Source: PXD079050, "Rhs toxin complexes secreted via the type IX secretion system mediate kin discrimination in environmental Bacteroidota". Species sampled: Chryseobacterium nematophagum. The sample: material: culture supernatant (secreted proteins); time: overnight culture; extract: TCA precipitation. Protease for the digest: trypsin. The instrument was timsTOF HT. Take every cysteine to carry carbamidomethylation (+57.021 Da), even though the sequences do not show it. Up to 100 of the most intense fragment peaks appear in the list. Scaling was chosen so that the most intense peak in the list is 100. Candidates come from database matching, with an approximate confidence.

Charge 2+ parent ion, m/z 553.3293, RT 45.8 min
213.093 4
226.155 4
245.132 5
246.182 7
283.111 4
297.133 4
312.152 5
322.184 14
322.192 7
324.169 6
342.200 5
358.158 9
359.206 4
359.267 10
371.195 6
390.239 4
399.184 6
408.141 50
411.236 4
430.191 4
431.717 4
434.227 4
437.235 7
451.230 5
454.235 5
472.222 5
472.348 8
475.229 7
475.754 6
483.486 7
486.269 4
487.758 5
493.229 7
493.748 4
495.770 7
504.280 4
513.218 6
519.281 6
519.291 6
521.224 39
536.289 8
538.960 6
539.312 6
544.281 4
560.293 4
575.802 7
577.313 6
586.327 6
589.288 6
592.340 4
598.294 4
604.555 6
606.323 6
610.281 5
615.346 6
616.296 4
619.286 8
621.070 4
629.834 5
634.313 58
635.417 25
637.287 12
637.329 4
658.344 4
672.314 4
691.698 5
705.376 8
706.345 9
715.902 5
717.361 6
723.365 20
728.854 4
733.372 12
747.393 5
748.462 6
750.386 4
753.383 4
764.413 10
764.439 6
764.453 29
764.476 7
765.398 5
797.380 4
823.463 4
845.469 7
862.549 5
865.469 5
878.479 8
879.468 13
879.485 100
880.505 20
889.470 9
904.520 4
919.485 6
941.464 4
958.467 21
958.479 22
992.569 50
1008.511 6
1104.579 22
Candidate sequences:
- LLDEYILVK, probability 99%
Modifications: none | Elemental formula: C53H88N10O15 | Calculated mass: 1104.6431 Da | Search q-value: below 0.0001 | Stretches of unproven order: V8-K9
Ion assignments:
246.18 y2+
342.20 b3+
359.27 y3+
390.24 int(YIL)
408.14 int(DEY)
472.35 y4+
519.28 int(EYIL)
521.22 int(LDEY)
616.30 b5-H2O+
634.31 b5+
635.42 y5+
747.39 b6+
764.45 y6+
879.49 y7+
992.57 y8+